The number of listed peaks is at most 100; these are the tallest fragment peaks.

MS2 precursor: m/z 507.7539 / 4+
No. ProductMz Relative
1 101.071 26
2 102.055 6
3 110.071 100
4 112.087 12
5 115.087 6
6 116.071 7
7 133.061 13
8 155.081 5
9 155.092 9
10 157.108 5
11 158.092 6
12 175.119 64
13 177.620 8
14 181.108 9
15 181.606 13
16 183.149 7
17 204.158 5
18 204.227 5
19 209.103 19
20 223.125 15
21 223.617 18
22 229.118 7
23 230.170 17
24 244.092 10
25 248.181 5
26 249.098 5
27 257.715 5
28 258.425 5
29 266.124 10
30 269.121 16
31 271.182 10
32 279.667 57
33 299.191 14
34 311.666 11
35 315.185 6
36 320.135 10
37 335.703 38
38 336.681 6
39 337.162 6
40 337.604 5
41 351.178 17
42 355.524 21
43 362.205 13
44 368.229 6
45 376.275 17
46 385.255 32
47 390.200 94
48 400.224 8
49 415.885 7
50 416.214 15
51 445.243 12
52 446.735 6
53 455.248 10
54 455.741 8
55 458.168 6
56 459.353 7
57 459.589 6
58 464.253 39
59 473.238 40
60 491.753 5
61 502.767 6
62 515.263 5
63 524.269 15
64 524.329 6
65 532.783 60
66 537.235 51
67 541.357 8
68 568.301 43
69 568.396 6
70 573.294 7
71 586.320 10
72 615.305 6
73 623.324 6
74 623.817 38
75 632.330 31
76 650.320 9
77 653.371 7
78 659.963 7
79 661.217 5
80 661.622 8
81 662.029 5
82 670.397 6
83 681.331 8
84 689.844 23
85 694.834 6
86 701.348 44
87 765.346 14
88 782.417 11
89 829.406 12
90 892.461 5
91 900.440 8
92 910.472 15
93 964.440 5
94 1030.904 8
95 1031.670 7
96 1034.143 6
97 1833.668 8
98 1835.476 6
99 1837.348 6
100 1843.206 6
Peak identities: 175.119 y1 | 385.255 y3 | 541.357 y4 | 271.182 y4++ | 670.397 y5 | 335.703 y5++ | 400.224 y6++ | 464.253 y7++ | 532.783 y8++ | 355.524 y8+++ | 568.301 y9++ | 632.330 y10++ | 689.844 y11++ | 390.200 b1 | 537.235 b2 | 650.320 b3 | 765.346 b4 | 964.440 b6 | 157.108 y1-H2O | 158.092 y1-NH3 | 368.229 y3-NH3 | 524.329 y4-NH3 | 653.371 y5-NH3 | 782.417 y6-NH3 | 910.472 y7-NH3 | 455.248 y7-H2O++ | 455.741 y7-NH3++ | 524.269 y8-NH3++ | 623.324 y10-H2O++ | 623.817 y10-NH3++ | 681.331 y11-NH3++ | 473.238 b2-CH4SO | 586.320 b3-CH4SO | 701.348 b4-CH4SO | 829.406 b5-CH4SO | 900.440 b6-CH4SO | 362.205 a1 | 491.753 precursor-CH4SO++++ | 181.108 internal AH-CO | 209.103 internal AH | 229.118 internal ID | 244.092 internal DQ | 266.124 internal HQ | 337.162 internal QAH | 101.071 immonium Q | 102.055 immonium E | 110.071 immonium H | 112.087 immonium R-NH3 | 230.170 cleaved tag
Call: (+229.16)-C(+57.02)M(+15.99)IDQAHQEERPIR (99%)
Modified residues: a TMT 6/10/11-plex tag on the N-terminus, carbamidomethylation on C1 and oxidation on M2 | Elemental formula: C80[13C]4H139N26[15N]O27S2 | Monoisotopic mass: 2026.9880 Da | Matched intensity: 69% | From protein: Eukaryotic translation initiation factor 3 subunit K (Eif3k, Q9DBZ5)

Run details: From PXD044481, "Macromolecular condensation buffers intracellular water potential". Sample source (organism): Mus musculus. Experimental condition: material: primary lung fibroblasts; tmt channels: control, hypoosmotic, hyperosmotic, low temperature, high temperature (duplicates) mixed in one run. enzyme=trypsin. Acquired on Q Exactive with HCD.